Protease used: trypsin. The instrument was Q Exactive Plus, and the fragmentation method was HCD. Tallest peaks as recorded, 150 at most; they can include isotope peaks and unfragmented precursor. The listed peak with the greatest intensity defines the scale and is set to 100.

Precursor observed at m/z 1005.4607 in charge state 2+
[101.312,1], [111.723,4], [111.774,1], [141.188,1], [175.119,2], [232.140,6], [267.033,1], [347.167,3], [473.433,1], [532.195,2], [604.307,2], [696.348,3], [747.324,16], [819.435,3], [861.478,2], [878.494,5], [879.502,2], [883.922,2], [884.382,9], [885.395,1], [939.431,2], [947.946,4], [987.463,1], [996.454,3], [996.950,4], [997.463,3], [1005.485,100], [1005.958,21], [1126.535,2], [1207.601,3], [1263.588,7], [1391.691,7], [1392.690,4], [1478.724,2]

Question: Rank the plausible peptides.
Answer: DQSNSSPSPLLHPTSDDGR - 99%

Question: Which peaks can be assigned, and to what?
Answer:
  175.119 y1
  232.140 y2
  347.167 y3
  532.195 b5
  604.307 y11++
  696.348 y13++
  747.324 y7
  883.922 y17++
  884.382 y8
  939.431 y18-NH3++
  947.946 y18++
  996.454 p-H2O++
  996.950 p-NH3++
  1126.535 b11
  1207.601 y11
  1263.588 b12
  1391.691 y13
  1392.690 y13 isotope
  1478.724 y14

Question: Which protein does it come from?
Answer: BAT2 N-terminal domain-containing protein (AXG93_4291s1000, A0A176VQG3), residues 1177 to 1195; it is shared, with other genes numbering 1.

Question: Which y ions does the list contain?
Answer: y1, y2, y3, y7, y8, y11, y13, y14, y17 and y18.

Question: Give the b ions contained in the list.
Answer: b5, b11 and b12.

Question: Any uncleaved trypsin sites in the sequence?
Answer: Count: 0.